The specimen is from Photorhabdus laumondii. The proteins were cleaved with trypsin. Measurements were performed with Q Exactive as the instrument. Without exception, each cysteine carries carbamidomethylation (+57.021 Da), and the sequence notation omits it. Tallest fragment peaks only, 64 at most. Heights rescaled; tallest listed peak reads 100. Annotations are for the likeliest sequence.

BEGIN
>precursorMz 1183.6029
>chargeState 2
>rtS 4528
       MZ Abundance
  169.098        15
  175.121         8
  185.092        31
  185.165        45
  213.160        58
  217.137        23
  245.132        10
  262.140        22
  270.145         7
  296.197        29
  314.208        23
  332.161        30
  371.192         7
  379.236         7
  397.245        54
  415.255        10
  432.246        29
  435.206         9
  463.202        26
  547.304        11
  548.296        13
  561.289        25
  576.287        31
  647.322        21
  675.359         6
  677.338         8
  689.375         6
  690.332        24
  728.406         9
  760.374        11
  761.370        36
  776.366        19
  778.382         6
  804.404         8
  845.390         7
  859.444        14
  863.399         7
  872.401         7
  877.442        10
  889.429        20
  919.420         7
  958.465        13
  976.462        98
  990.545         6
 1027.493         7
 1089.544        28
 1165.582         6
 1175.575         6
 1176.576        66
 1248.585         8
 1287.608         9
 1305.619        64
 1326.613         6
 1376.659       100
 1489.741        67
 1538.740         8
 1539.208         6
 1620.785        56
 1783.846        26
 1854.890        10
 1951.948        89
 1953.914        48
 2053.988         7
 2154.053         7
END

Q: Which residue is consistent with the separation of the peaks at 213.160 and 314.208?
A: Here the gap is 101.048, a match for threonine (T) with its residue mass of 101.048.

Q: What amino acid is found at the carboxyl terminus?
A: Lysine (K).

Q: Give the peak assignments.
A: internal PA 169.098, a_2 185.165, b_2 213.160, internal ML-CO 217.137, internal ML 245.132, y_2 262.140, internal TPA 270.145, b_3-H2O 296.197, b_3 314.208, internal PAY 332.161, internal TTPA 371.192, b_4-H2O 397.245, b_4 415.255, y_4 432.246, internal PAYM 463.202, y_5 561.289, internal PAYML 576.287, internal PAYMLA 647.322, y_6 690.332, b_7-H2O 728.406, y_7 761.370, b_8-H2O 859.444, y_8-NH3 872.401, b_8 877.442, y_8 889.429, y_9 976.462, y_10 1089.544, y_11 1176.576, y_12-H2O 1287.608, y_12 1305.619, y_13 1376.659, y_14 1489.741, y_15 1620.785, y_16 1783.846, y_17 1854.890, y_18 1951.948

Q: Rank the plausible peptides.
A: {"IVTTPAYMLAESISQAEEGIDK": "fairly high"}

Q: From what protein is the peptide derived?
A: Glyoxalase (elbB, A0A6L9JIK9), residues 186 to 207.

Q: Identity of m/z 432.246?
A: The ion y_4 accounts for m/z 432.246: the last 4 residues (GIDK), charge 1+.

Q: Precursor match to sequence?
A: m/z (calc) = 1183.5934; error = +8.0 ppm.

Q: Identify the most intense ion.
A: You are looking at y_13 at m/z 1376.659, which corresponds to the last 13 residues (AESISQAEEGIDK), charge 1+.